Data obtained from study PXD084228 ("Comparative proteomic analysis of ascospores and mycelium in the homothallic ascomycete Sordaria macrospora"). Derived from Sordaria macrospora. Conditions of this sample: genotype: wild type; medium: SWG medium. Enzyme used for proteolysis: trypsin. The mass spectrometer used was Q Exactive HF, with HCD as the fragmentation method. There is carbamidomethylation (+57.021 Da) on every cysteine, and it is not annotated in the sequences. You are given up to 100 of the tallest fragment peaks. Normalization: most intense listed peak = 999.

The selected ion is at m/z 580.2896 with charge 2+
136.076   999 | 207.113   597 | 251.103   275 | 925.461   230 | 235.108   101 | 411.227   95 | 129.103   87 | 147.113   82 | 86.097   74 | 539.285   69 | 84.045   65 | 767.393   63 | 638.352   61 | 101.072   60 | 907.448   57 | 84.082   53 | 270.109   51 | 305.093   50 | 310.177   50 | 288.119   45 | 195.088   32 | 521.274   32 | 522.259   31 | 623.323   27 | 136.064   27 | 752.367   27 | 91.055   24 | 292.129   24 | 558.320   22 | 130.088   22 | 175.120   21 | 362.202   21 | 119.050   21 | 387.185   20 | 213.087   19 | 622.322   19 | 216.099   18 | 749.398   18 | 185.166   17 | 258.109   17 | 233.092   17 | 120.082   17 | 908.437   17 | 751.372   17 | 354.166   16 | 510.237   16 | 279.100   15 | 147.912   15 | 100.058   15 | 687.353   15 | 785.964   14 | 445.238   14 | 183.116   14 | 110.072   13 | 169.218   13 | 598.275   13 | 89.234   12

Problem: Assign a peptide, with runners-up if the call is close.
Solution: AYGTEVQTYK
Confidence: 99%

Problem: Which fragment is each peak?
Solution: 84.045 E-H2O immonium, 84.082 K-NH3 immonium, 101.072 Q immonium, 129.103 y1-H2O, 130.088 y1-NH3, 136.076 Y immonium, 147.113 y1, 207.113 a2, 235.108 b2, 270.109 internal GTE-H2O, 288.119 internal GTE, 292.129 b3, 310.177 y2, 387.185 internal GTEV, 411.227 y3, 521.274 y4-H2O, 522.259 y4-NH3, 539.285 y4, 638.352 y5, 767.393 y6, 907.448 y8-H2O, 908.437 y8-NH3, 925.461 y8

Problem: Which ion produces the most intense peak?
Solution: The peak at m/z 136.076 is the ion Y immonium, which here means the immonium ion of tyrosine.

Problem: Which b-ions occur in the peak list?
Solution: b2 and b3.

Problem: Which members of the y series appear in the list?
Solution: y1, y2, y3, y4, y5, y6 and y8.

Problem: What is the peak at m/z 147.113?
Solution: You are looking at y1 at m/z 147.113, which corresponds to the last residue (K), charge 1+.